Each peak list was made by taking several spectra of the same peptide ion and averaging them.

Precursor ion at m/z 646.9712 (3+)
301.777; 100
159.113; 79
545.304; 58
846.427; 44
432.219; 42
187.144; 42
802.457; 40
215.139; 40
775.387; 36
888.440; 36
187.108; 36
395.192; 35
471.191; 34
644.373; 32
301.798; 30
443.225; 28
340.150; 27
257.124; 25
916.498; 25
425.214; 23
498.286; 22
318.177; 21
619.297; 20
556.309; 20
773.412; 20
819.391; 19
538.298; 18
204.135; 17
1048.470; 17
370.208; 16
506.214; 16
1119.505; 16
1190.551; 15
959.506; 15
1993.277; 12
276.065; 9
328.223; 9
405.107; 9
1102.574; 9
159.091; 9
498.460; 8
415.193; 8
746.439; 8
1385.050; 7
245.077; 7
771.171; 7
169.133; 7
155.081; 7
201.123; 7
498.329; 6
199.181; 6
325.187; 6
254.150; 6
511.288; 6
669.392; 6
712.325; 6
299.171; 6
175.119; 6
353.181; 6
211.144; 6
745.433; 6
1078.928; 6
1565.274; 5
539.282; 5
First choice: S[Phospho]VANAIIAAC[Carbamidomethyl]DEVLNNGK (confidence 99%)
Modified residues: phosphorylation on S1 and carbamidomethylation on C10
Share of listed intensity explained: 33%
Cleavages seen: 10 of 17
From protein: Aspartate ammonia-lyase (aspA, P0AC38)
Protein's organism: Escherichia coli
Order taken from the database: S1-I7, G17-K18
Labelled peaks:
y5 545.304
y4 432.219
y8 888.440
y2-NH3 187.108
y6 644.373
int ANA 257.124
b5-H3PO4 425.214
y3 318.177
y7 773.412
b6-H3PO4 538.298
y2 204.135
y9 1048.470
int ANAI 370.208
y10 1119.505
y11 1190.551
int C[Carbamidomethyl]DE 405.107
y4-NH3 415.193
int NAI 299.171

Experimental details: Origin (species): Escherichia coli. Fragmentation mode: HCD.